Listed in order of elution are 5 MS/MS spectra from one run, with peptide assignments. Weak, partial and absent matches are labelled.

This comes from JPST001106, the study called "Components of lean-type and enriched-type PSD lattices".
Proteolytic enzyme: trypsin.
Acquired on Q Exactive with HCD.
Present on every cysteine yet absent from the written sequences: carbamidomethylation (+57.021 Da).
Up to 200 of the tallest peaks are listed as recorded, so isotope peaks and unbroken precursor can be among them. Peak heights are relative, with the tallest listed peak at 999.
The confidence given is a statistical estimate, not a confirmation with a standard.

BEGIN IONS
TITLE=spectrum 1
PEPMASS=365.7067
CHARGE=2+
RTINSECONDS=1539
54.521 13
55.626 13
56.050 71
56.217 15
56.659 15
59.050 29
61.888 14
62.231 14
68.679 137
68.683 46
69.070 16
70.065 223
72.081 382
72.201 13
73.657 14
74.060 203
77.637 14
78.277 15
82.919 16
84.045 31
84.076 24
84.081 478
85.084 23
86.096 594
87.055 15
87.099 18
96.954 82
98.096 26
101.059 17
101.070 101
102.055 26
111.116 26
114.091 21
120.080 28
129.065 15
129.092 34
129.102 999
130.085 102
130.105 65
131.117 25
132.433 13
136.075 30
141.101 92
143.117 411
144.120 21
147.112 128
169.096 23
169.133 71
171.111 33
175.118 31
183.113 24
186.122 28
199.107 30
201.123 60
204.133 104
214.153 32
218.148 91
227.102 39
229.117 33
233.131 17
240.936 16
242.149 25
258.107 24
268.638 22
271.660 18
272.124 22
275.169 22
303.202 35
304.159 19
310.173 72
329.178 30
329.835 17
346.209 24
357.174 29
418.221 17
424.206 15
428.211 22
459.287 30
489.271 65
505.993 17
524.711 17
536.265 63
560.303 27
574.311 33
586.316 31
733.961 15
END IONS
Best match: LGLQDGK
Conf.: low, 45%
Alternative assignments: IDQAVGK (very low, 10%); another sequence or form (low, 45%)
Peak annotations under the best match:
84.045 imm Q-NH3
84.081 imm K-NH3
85.084 imm K-NH3 M+1
86.096 imm L/I
87.099 imm L/I M+1
101.070 imm Q
129.102 y1-H2O
130.085 y1-NH3
130.105 y1-H2O M+1
143.117 a2
144.120 a2 M+1
147.112 y1
171.111 b2
186.122 y2-H2O
204.133 y2
560.303 y5

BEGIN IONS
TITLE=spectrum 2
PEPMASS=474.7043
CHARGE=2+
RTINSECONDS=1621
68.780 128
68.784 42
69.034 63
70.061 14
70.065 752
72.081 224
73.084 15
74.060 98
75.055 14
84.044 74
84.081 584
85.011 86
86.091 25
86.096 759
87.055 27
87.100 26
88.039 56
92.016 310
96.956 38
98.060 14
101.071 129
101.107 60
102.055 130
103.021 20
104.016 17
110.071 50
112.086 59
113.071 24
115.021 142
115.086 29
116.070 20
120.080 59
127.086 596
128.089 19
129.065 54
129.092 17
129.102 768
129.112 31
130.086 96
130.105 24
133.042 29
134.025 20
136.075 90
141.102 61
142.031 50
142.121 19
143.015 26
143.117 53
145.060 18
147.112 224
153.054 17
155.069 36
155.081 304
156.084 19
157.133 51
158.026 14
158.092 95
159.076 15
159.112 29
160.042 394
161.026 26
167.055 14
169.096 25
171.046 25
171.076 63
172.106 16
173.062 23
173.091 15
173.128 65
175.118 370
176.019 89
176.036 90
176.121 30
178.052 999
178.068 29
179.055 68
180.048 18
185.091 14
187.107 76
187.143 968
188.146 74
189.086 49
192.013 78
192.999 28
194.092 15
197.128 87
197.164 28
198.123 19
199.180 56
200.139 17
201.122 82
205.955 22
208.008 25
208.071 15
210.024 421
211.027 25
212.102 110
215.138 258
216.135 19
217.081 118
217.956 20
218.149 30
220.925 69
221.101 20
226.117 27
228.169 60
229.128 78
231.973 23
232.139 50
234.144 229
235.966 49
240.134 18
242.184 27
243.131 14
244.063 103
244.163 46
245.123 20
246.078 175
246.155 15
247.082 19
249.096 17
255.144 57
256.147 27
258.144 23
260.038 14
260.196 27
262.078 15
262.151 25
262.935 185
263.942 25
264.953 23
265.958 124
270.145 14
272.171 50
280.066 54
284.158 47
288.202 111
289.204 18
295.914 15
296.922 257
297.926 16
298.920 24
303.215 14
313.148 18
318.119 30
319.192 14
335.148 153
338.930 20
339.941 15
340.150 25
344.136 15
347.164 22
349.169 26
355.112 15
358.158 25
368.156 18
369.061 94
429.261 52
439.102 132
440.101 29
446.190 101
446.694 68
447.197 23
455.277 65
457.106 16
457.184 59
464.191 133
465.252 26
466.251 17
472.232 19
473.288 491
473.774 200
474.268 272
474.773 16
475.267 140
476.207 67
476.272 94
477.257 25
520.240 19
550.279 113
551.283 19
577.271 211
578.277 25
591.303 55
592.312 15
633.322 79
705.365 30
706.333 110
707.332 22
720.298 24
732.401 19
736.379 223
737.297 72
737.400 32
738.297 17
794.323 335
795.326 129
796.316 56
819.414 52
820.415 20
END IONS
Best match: GPGCLECR
Conf.: high, 99%
Formula: C36H61N13O13S2
Cleavages seen: 7 of 7
Peak annotations:
70.065 imm P
84.044 imm E-H2O
86.096 imm L/I
87.100 imm L/I M+1
102.055 imm E
112.086 imm R-NH3
127.086 a2
128.089 a2 M+1
129.112 imm R
133.042 imm C(cam)
155.081 b2
156.084 b2 M+1
158.092 y1-NH3
175.118 y1
176.121 y1 M+1
194.092 b3-H2O
212.102 b3
318.119 y2-NH3
335.148 y2
446.190 y7++
446.694 y7++ M+1
447.197 y7++ M+2
464.191 y3
577.271 y4
578.277 y4 M+1
737.297 y5
738.297 y5 M+1
794.323 y6
795.326 y6 M+1

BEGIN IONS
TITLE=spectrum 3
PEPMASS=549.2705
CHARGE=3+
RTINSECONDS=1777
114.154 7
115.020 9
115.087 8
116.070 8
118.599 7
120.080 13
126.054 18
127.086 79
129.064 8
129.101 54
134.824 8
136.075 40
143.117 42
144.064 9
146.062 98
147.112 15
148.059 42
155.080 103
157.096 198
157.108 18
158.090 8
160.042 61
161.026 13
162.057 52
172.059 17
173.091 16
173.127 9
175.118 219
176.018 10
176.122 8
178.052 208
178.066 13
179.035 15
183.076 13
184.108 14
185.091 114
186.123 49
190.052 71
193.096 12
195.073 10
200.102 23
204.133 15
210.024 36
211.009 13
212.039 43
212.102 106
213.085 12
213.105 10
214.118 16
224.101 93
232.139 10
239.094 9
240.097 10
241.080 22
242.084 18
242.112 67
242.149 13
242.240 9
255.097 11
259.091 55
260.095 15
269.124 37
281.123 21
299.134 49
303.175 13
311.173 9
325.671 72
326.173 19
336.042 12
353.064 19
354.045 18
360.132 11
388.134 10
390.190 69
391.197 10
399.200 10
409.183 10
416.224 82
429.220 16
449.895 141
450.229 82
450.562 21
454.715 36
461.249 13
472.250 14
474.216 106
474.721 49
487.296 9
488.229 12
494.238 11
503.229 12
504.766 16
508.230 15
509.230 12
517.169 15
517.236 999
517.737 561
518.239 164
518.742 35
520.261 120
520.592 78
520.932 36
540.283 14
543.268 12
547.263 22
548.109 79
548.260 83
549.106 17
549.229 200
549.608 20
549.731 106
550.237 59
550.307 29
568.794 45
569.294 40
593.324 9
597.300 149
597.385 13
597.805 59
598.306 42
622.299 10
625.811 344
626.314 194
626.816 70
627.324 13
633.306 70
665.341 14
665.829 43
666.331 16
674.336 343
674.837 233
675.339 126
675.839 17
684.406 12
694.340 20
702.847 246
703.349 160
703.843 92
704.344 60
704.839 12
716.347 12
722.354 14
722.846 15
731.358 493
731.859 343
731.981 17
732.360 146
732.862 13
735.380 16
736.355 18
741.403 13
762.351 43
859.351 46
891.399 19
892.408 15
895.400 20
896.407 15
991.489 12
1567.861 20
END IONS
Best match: SPGGPGGGASYSVRPSGR
Conf.: high, 99%
Formula: C68H108N24O24
Cleavages seen: 13 of 17
Peak annotations:
127.086 int(PG-CO)
129.064 int(GA)
136.075 imm Y
155.080 int(PG)
157.096 a2
157.108 y1-H2O
158.090 y1-NH3
175.118 y1
176.122 y1 M+1
185.091 b2
200.102 y4-NH3++
212.102 int(PGG)
213.105 int(PGG) M+1
214.118 a3
224.101 b3-H2O
232.139 y2
242.112 b3
269.124 int(GGPG)
281.123 b4-H2O
299.134 b4
399.200 y4-NH3
416.224 y4
461.249 y8++
504.766 y9++
520.261 y17+++
520.592 y17+++ M+1
540.283 y10++
543.268 precursor-H2O+++
568.794 y11++
569.294 y11++ M+1
597.300 y12++
597.805 y12++ M+1
598.306 y12++ M+2
625.811 y13++
626.314 y13++ M+1
626.816 y13++ M+2
665.341 y14-H2O++
665.829 y14-NH3++
666.331 y14-NH3++ M+1
674.336 y14++
674.837 y14++ M+1
675.339 y14++ M+2
675.839 y14++ M+3
694.340 y15-NH3++
702.847 y15++
703.349 y15++ M+1
722.354 y16-H2O++
722.846 y16-NH3++
731.358 y16++
731.859 y16++ M+1
732.360 y16++ M+2
732.862 y16++ M+3
736.355 b17++
741.403 y7-NH3
991.489 y9-NH3

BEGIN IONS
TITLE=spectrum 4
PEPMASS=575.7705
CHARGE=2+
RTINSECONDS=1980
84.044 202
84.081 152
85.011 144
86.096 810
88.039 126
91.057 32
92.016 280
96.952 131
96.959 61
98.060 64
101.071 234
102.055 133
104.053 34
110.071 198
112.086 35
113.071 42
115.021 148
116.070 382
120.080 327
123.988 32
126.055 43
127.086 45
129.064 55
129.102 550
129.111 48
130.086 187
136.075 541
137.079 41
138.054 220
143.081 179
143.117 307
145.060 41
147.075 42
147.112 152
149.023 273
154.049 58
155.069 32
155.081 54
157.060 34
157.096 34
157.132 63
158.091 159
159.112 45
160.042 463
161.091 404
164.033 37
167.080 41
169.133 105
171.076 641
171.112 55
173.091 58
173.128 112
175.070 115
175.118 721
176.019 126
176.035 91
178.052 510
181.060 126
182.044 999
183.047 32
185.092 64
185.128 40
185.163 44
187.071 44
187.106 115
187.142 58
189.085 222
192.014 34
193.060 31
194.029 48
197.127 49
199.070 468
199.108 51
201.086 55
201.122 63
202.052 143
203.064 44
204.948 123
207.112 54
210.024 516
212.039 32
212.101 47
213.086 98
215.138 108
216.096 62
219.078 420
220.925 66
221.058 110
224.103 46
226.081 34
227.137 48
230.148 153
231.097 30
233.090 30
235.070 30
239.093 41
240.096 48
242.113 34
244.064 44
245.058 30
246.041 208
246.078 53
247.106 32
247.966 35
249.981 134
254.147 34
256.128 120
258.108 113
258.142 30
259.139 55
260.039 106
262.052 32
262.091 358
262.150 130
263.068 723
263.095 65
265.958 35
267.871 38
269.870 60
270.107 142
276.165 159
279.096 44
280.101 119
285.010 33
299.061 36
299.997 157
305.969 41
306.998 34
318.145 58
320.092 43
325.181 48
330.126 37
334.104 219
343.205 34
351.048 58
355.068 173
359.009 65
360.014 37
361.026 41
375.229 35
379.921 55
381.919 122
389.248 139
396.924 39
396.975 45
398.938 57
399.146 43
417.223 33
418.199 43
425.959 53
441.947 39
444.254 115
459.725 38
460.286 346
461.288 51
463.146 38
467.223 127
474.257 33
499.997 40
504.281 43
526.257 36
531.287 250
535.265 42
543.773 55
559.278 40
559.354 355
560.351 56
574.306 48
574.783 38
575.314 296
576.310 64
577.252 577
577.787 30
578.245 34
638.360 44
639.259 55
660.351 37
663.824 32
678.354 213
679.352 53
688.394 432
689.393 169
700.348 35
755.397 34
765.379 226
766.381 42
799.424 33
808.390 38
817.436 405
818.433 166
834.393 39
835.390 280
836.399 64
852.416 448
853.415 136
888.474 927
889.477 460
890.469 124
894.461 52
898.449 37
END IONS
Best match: DM(ox)AEEVAITR
Conf.: high, 99%
Formula: C46H79N13O19S
Cleavages seen: 8 of 9
Peak annotations:
84.044 imm E-H2O
86.096 imm L/I
88.039 a1
102.055 imm E
104.053 imm M
112.086 imm R-NH3
158.091 y1-NH3
175.118 y1
199.070 b2-CH4SO
245.058 b2-H2O
259.139 y2-NH3
263.068 b2
270.107 b3-CH4SO
276.165 y2
330.126 int(AEE)
334.104 b3
389.248 y3
399.146 b4-CH4SO
460.286 y4
461.288 y4 M+1
463.146 b4
543.773 precursor-CH4SO++
559.354 y5
688.394 y6
689.393 y6 M+1
799.424 y7-H2O
817.436 y7
818.433 y7 M+1
888.474 y8
889.477 y8 M+1

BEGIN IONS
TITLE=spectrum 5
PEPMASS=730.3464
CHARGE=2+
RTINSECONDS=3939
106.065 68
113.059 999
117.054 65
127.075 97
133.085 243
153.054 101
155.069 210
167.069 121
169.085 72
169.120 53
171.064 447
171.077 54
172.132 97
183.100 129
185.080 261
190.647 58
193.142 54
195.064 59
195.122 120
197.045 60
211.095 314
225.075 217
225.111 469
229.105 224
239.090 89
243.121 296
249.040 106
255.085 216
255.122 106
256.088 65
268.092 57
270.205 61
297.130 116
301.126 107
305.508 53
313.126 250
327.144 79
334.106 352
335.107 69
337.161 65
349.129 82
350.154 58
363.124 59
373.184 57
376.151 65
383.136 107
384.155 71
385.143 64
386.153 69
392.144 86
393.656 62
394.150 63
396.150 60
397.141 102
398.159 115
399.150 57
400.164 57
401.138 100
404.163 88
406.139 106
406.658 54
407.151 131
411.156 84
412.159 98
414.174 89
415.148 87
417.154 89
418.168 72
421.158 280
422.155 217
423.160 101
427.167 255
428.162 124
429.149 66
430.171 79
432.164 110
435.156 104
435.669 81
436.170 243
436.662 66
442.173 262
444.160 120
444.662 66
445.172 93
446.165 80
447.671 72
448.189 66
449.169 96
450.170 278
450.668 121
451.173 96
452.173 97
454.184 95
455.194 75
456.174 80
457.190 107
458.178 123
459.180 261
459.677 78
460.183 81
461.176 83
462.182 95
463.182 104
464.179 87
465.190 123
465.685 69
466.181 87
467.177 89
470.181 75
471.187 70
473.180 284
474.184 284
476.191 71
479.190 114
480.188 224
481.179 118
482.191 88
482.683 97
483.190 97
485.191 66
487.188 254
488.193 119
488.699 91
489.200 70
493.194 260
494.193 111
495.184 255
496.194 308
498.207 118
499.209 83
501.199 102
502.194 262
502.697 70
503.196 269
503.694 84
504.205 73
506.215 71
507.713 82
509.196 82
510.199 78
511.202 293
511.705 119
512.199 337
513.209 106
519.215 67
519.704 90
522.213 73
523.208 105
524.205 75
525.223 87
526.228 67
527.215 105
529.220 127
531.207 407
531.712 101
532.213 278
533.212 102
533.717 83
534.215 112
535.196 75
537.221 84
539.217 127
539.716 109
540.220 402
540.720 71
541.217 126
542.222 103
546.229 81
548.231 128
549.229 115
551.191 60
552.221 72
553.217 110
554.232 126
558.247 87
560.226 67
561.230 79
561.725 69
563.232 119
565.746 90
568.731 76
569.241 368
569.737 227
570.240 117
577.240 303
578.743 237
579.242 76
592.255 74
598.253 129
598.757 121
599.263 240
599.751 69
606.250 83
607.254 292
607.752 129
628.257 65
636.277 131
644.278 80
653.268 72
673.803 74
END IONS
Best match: no confident match